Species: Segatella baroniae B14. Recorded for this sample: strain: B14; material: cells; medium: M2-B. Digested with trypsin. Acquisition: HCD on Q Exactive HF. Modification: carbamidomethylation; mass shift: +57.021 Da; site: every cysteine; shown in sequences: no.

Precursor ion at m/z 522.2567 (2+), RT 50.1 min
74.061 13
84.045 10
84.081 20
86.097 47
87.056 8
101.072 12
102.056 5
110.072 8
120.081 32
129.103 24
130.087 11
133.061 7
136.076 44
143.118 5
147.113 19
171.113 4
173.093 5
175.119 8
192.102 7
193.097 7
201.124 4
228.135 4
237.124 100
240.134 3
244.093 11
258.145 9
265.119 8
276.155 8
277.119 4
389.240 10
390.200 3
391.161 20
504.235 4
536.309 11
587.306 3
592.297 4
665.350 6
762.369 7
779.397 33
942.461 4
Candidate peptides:
1) TYNEFLEK	99%
Molecular formula: C48H70N10O16 | Theoretical neutral mass: 1042.4971 Da | Explained intensity: 85% | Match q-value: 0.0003 | Protein: 3-deoxy-D-manno-octulosonate 8-phosphate phosphatase, YrbI family (PBR_1268, D8DTL7) | Protein positions: 88-95 | Measured neutral mass: 1042.499 Da | Order taken from the database: none
Fragment assignments: a1 = 74.061, imm. E-H2O = 84.045, imm. K-NH3 = 84.081, imm. L/I = 86.097, imm. N = 87.056, imm. E = 102.056, imm. F = 120.081, y1-H2O = 129.103, y1-NH3 = 130.087, imm. Y = 136.076, y1 = 147.113, a2 = 237.124, internal-NE = 244.093, y2-H2O = 258.145, b2 = 265.119, y2 = 276.155, internal-EF = 277.119, y3 = 389.240, y6++ = 390.200, internal-NEF = 391.161, y4 = 536.309, y5 = 665.350, y6-NH3 = 762.369, y6 = 779.397, y7 = 942.461